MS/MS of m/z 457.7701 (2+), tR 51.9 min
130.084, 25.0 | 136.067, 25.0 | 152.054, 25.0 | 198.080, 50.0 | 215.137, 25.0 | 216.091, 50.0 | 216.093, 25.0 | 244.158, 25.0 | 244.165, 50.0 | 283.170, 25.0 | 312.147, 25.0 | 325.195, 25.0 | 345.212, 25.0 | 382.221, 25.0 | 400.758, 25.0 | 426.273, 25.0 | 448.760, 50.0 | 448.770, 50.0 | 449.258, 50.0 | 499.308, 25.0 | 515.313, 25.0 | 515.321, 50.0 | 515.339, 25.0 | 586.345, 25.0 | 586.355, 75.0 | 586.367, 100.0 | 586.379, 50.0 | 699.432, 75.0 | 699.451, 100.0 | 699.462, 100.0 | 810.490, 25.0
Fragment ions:
* 244.165 = y2 +PK
* 345.212 = y3 +T
* 515.321 = y5 +GL
* 586.355 = y6 +A
* 699.432 = y7 +L
* 130.084 = y1-NH3
* 448.760 = parent-H2O++
* 449.258 = parent-NH3++
Match: NTLAGLTPK
Confidence in the match: 0.99
Alternative assignments: none
Molecular formula: C40H71N11O13
Calculated monoisotopic mass: 913.5233 Da
Share of listed intensity explained: 31%
Cleavages seen: 5 of 8
Observed mass: 913.526 Da
Order not fixed by the main ion series: N1-T2, G5-L6, P8-K9

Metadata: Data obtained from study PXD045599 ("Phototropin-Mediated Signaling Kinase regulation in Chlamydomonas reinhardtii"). The material is from Chlamydomonas reinhardtii. The peptides result from digestion with trypsin. Mass spectrometer: TripleTOF 5600.